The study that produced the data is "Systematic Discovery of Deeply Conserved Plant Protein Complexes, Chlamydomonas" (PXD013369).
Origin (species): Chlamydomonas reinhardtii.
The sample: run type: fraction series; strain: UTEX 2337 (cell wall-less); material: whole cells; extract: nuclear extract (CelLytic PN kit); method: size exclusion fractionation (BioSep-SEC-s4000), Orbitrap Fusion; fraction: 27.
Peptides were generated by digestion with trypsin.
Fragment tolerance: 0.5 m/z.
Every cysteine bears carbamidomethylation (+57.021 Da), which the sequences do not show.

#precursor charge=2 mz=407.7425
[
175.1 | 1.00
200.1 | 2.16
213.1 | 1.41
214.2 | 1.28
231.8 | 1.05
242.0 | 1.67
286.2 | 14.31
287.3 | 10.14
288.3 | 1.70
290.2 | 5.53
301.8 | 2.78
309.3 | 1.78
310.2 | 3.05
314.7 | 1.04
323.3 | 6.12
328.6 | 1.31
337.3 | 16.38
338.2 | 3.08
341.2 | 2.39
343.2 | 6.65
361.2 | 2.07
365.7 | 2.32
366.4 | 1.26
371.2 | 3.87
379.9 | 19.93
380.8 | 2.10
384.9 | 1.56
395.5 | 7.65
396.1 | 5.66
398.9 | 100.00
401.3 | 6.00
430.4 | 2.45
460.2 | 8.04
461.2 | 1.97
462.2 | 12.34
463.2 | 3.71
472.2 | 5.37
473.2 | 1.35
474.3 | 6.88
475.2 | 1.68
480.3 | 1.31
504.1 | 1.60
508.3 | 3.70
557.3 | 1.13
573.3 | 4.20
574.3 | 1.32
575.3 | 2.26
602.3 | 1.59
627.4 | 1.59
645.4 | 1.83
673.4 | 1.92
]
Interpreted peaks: 401.3 -> y_3; 472.2 -> y_4; 286.2 -> b_3; 343.2 -> b_4; 396.1 -> b_5-18; 398.9 -> prec-18(2+); 473.2 -> y_4 iso1
Candidates, best first:
1. LGDGALLR 0.70
2. QILGLDR 0.10
3. QDVALLR 0.10
More than one sequence is compatible with the scan.
Observed mass: 813.470 Da